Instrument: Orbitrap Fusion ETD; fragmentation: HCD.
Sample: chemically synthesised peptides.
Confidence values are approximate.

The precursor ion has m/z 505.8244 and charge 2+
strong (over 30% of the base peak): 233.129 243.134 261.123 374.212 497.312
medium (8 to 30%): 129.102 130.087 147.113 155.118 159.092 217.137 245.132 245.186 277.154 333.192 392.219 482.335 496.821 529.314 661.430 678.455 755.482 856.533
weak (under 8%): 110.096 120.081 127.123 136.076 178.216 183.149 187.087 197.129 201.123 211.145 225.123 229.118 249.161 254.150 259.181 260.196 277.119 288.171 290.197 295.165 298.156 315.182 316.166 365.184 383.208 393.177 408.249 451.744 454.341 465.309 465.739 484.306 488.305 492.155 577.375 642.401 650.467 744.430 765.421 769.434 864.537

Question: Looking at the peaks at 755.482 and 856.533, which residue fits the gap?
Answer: A difference of 101.051 is observed; it matches threonine (T), residue mass 101.048.

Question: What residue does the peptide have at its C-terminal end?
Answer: K = lysine.

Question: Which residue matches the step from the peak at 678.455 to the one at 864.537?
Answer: A gap of 186.082 fits tryptophan (W), residue mass 186.079.

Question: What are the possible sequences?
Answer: {"[+26.0157]-KTLLPVWK": 0.90}

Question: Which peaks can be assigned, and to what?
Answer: a1 at 127.123; y1-18 at 129.102; y1-17 at 130.087; y1 at 147.113; b1 at 155.118; imm W at 159.092; b5^2+ at 290.197; y2-18 at 315.182; y2-17 at 316.166; y2 at 333.192; internal-PVW at 383.208; a4 at 454.341; b4-17 at 465.309; b4 at 482.335; precursor-18^2+ at 496.821; precursor-17^2+ at 497.312; y4 at 529.314; y5 at 642.401; b6-17 at 661.430; b6 at 678.455; y6 at 755.482; y7 at 856.533; b7 at 864.537